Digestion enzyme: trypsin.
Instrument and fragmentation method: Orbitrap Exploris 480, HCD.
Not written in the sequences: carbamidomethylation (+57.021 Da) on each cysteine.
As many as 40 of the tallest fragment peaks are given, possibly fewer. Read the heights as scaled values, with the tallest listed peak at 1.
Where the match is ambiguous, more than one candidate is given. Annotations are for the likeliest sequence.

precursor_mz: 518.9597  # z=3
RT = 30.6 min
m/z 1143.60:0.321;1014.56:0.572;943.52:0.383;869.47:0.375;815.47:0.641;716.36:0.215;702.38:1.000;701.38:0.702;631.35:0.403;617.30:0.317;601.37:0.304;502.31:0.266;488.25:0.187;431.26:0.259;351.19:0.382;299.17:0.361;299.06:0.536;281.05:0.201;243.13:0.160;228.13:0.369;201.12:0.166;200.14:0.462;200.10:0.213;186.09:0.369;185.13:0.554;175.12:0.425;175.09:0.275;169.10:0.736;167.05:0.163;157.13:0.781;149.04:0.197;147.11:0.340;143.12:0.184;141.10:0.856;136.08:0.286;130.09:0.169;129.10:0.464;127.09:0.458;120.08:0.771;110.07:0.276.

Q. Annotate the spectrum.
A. 175.12 = y1, 502.31 = y4, 631.35 = y5, 702.38 = y6, 815.47 = y7, 943.52 = y8, 1014.56 = y9, 1143.60 = y10, 185.13 = b2, 299.17 = b3, 157.13 = a2

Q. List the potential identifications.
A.
1. IANLEAQLAEAQKR 99%

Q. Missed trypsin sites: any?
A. Missed cleavages: 1; C-terminal to K13.

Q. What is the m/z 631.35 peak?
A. mz=631.35; ion=y5; description=the last 5 residues (EAQKR), charge 1+